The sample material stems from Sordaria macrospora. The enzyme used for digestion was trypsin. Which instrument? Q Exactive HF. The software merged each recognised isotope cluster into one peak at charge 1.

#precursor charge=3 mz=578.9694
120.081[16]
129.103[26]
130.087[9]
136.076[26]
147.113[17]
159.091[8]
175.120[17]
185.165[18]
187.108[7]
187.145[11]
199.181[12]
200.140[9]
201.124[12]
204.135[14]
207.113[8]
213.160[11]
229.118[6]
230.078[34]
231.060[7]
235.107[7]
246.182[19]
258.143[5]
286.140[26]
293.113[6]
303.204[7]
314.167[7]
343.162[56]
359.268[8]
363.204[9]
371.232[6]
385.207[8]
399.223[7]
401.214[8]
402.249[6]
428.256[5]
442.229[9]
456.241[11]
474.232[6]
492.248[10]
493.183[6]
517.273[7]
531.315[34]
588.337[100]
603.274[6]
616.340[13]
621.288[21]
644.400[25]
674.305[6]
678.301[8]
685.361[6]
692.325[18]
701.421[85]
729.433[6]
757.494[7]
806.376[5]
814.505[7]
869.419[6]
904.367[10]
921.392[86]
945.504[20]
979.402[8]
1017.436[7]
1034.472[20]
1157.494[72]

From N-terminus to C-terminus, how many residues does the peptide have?
It contains 15 residues.

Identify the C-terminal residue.
K, lysine.

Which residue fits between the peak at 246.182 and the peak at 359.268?
Subtraction gives 113.086, which matches the residue mass of leucine or isoleucine (L/I) (113.084).

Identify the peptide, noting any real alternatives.
1. KAYEEANDLLGD[+57.0215]IVK (confidence 85%)

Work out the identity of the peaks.
y1-H2O 129.103, y1-NH3 130.087, immonium Y 136.076, y1 147.113, internal IV-CO 185.165, b2 200.140, internal DL-CO 201.124, internal AY-CO 207.113, internal IV 213.160, internal DL 229.118, internal ND 230.078, internal AY 235.107, y2 246.182, internal D[+57.0215]I-CO 258.143, internal D[+57.0215]I 286.140, internal YE 293.113, internal NDL 343.162, y3 359.268, b3 363.204, internal D[+57.0215]IV 385.207, internal DLLG 399.223, internal GD[+57.0215]IV 442.229, b4-H2O 474.232, b4 492.248, y4 531.315, y5 588.337, b5-H2O 603.274, b5 621.288, b6 692.325, y6 701.421, b7 806.376, y7 814.505, b8-NH3 904.367, b8 921.392, b9 1034.472